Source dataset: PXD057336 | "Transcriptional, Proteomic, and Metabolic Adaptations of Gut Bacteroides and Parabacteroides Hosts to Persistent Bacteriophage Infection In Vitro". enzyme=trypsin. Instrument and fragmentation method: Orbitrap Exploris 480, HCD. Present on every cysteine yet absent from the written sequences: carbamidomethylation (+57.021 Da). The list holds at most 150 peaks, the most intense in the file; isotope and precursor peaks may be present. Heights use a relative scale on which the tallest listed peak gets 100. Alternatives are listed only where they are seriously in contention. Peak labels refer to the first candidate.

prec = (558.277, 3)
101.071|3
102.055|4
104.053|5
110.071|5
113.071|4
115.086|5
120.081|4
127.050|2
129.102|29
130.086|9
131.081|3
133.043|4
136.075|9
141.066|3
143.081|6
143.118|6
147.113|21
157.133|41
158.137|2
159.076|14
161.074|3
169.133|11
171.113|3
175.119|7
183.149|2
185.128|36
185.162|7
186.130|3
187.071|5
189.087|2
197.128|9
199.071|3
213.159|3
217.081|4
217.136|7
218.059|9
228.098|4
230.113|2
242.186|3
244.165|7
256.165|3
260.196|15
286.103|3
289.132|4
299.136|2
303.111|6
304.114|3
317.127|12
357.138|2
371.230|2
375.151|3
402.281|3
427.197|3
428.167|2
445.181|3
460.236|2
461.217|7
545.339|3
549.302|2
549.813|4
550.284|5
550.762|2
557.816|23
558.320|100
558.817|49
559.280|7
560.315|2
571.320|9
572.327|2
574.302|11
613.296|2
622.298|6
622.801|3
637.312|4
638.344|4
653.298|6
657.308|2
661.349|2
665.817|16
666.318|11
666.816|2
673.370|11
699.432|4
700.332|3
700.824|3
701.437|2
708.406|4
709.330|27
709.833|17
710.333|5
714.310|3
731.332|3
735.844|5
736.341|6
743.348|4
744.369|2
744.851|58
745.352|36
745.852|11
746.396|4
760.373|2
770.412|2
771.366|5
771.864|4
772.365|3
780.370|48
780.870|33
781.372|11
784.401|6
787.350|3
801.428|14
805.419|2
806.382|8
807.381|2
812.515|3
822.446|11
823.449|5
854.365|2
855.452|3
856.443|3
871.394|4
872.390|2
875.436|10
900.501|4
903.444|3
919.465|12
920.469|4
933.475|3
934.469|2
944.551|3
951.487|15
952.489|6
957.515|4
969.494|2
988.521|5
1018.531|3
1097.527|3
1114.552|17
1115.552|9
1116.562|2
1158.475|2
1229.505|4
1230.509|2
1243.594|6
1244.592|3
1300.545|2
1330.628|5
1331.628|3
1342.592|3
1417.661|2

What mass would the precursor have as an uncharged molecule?
Take the m/z, subtract 1.00728, multiply what remains by 3, and you get 1671.809 Da.

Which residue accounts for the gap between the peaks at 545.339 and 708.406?
The gap equals 163.067 and corresponds to tyrosine (Y), which has a residue mass of 163.063.

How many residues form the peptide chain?
Peptide length = 14 residues.

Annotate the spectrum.
mz,ion
147.113,y1+
260.196,y2+
545.339,y4+
708.406,y5+
822.446,y6+
951.487,y7+
1114.552,y8+
1243.594,y9+
622.298,y9++
1330.628,y10+
665.817,y10++
1417.661,y11+
709.330,y11++
744.851,y12++
780.370,y13++
185.128,b2+
256.165,b3+
129.102,y1-H2O+
130.086,y1-NH3+
242.186,y2-H2O+
371.230,y3-H2O+
805.419,y6-NH3+
933.475,y7-H2O+
1097.527,y8-NH3+
613.296,y9-H2O++
657.308,y10-NH3++
700.332,y11-H2O++
700.824,y11-NH3++
735.844,y12-H2O++
736.341,y12-NH3++
771.366,y13-H2O++
157.133,a2+
115.086,internal AA-CO
131.081,internal AS-CO
141.066,internal AS-H2O
143.081,internal AA
159.076,internal AS
189.087,internal SE-CO
199.071,internal SE-H2O
217.081,internal SE
230.113,internal AAS
286.103,internal SSE-H2O
304.114,internal SSE
375.151,internal ASSE
102.055,immonium E
136.075,immonium Y
158.137,a2+ iso1
186.130,b2+ iso1
622.801,y9++ iso1
666.318,y10++ iso1
666.816,y10++ iso2
709.833,y11++ iso1
710.333,y11++ iso2
745.352,y12++ iso1
745.852,y12++ iso2
771.864,y13-H2O++ iso1
772.365,y13-H2O++ iso2
780.870,y13++ iso1
781.372,y13++ iso2
823.449,y6+ iso1
952.489,y7+ iso1
1115.552,y8+ iso1
1116.562,y8+ iso2
1244.592,y9+ iso1
1331.628,y10+ iso1

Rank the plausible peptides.
IAASSEYENYRELK, probability 0.99